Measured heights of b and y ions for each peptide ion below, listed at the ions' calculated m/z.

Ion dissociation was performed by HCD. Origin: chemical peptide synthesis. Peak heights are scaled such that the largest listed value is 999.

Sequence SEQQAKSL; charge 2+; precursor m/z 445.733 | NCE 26
    132.102  360 y1
    217.082  999 b2
    219.134  649 y2
    337.695  220 y6++
    345.140  180 b3
    347.229  330 y3
    418.266  400 y4
    544.236  180 b5
    546.325  370 y5
    672.331  150 b6
    674.383  759 y6
    759.363  340 b7

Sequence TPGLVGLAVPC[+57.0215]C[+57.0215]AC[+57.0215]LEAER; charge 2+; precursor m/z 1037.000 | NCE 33
    175.119  50 y1
    199.108  40 b2
    256.129  140 b3
    369.213  160 b4
    375.199  60 y3
    468.282  90 b5
    504.241  20 y4
    525.303  30 b6
    617.325  20 y5
    633.257  40 y10++
    638.387  60 b7
    709.424  120 b8
    777.356  20 y6
    808.493  70 b9
    848.393  20 y7
    1008.424  20 y8
    1168.454  30 y9
    1265.507  999 y10
    1364.576  180 y11
    1435.613  200 y12
    1548.697  40 y13
    1605.718  140 y14
    1704.787  30 y15

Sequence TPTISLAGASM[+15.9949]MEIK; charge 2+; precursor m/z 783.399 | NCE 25
    147.113  224 y1
    199.108  265 b2
    260.197  71 y2
    300.155  245 b3
    413.239  285 b4
    500.271  214 b5
    613.356  82 b6
    684.393  306 b7
    732.875  184 y14++
    754.347  235 y6
    825.384  184 y7
    882.406  999 y8
    953.443  673 y9
    1066.527  285 y10
    1153.559  836 y11
    1266.643  214 y12
    1367.691  92 y13

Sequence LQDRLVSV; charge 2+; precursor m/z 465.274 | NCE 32
    118.086  370 y1
    205.118  849 y2
    242.150  140 b2
    257.143  40 b4++
    304.187  10 y3
    313.685  60 b5++
    357.177  20 b3
    363.219  30 b6++
    406.735  20 b7++
    408.732  10 y7++
    513.278  330 b4
    573.372  120 y5
    626.362  490 b5
    688.399  999 y6
    725.430  749 b6
    812.462  280 b7
    816.457  659 y7

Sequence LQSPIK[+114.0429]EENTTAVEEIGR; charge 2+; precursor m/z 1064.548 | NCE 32
    175.119  70 y1
    232.140  200 y2
    242.150  250 b2
    329.182  120 b3
    345.224  170 y3
    474.267  200 y4
    603.310  370 y5
    702.378  250 y6
    773.415  250 y7
    781.457  50 b6
    795.392  250 y13++
    851.934  60 y14++
    874.463  280 y8
    900.460  639 y15++
    943.976  350 y16++
    975.511  270 y9
    1089.553  440 y10
    1218.596  569 y11
    1347.639  999 y12
    1589.777  460 y13
    1702.861  80 y14
    1799.913  90 y15
    1886.945  60 y16

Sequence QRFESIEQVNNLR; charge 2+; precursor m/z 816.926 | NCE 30
    175.119  979 y1
    285.167  370 b2
    288.203  170 y2
    402.246  210 y3
    509.751  140 b8++
    516.289  160 y4
    561.278  669 b4
    615.357  210 y5
    648.310  140 b5
    673.328  250 b11++
    743.416  829 y6
    752.897  120 y12++
    761.394  140 b6
    872.458  639 y7
    890.437  669 b7
    985.543  270 y8
    1018.495  210 b8
    1072.575  809 y9
    1117.564  250 b9
    1201.617  350 y10
    1231.607  150 b10
    1345.650  220 b11
    1348.686  999 y11
    1458.734  340 b12

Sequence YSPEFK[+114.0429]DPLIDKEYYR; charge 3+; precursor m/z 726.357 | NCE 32
    175.119  140 y1
    251.103  190 b2
    338.182  90 y2
    379.695  110 y5++
    437.209  60 y6++
    493.751  120 y7++
    501.246  320 y3
    550.293  140 y8++
    598.819  979 y9++
    630.288  440 y4
    656.333  110 y10++
    758.383  539 y5
    777.402  170 y11++
    850.936  430 y12++
    873.410  999 y6
    915.457  180 y13++
    963.983  400 y14++
    986.494  569 y7
    1007.499  80 y15++
    1099.578  130 y8
    1196.631  859 y9
    1311.658  240 y10

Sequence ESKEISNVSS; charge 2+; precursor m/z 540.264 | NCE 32
    106.050  330 y1
    193.082  999 y2
    292.150  50 y3
    345.177  80 b3
    394.693  60 b7++
    474.219  180 b4
    487.743  60 b9++
    587.304  170 b5
    674.336  90 b6
    788.378  639 b7
    887.447  220 b8

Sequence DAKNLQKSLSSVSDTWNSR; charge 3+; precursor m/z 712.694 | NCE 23
    175.119  30 y1
    187.071  30 b2
    262.151  20 y2
    315.166  40 b3
    376.194  60 y3
    399.727  30 b7++
    482.728  30 y8++
    499.785  120 b9++
    543.301  130 b10++
    562.273  110 y4
    569.760  50 y10++
    586.817  130 b11++
    626.302  30 y11++
    636.351  260 b12++
    663.321  180 y5
    679.867  150 b13++
    737.381  70 b14++
    778.348  250 y6
    787.905  60 b15++
    798.447  60 b7
    865.380  999 y7
    880.944  40 b16++
    885.479  50 b8
    911.458  90 y16++
    964.448  200 y8
    998.563  70 b9
    1051.480  230 y9
    1085.595  50 b10
    1138.512  340 y10
    1251.596  30 y11
    1338.628  30 y12

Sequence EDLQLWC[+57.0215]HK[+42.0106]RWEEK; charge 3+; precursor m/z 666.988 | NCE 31
    147.113  100 y1
    245.077  230 b2
    276.155  110 y2
    358.161  30 b3
    459.246  20 y6++
    486.219  20 b4
    527.775  140 y7++
    591.277  30 y4
    607.790  370 y8++
    700.830  869 y9++
    747.378  50 y5
    757.372  999 y10++
    821.401  420 y11++
    862.404  60 b12++
    877.943  340 y12++
    917.484  60 y6
    935.457  140 y13++
    1054.543  110 y7
    1214.573  80 y8
    1400.653  50 y9

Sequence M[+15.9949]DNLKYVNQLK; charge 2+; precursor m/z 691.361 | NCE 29
    147.113  180 y1
    263.070  509 b2
    377.113  450 b3
    490.197  370 b4
    503.308  30 y8++
    560.330  180 y9++
    892.525  999 y7
    1005.609  320 y8
    1119.652  240 y9
    1234.679  120 y10

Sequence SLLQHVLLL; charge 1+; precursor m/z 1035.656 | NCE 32
    201.123  70 b2
    245.186  20 y2
    314.207  90 b3
    442.266  80 b4
    579.325  809 b5
    594.397  140 y5
    678.393  999 b6
    791.477  629 b7
    835.540  20 y7
    904.561  280 b8

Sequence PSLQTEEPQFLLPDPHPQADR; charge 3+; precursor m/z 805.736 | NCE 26
    175.119  70 y1
    185.092  80 b2
    293.651  10 y5++
    298.176  60 b3
    361.183  10 y3
    362.180  50 y6++
    410.707  859 y7++
    426.235  150 b4
    516.747  490 y9++
    527.282  40 b5
    573.289  140 y10++
    586.294  420 y5
    629.831  30 y11++
    656.325  70 b6
    703.365  20 y12++
    785.368  270 b7
    815.920  230 y14++
    820.406  659 y7
    880.442  50 y15++
    882.420  10 b8
    915.457  10 b16++
    935.433  40 y8
    944.963  50 y16++
    995.487  120 y17++
    1010.479  270 b9
    1032.486  999 y9
    1059.516  40 y18++
    1116.058  10 y19++
    1145.570  130 y10
    1157.547  200 b10
    1159.574  50 y20++
    1258.654  40 y11
    1270.631  140 b11
    1383.715  100 b12
    1405.722  10 y12
    1595.795  80 b14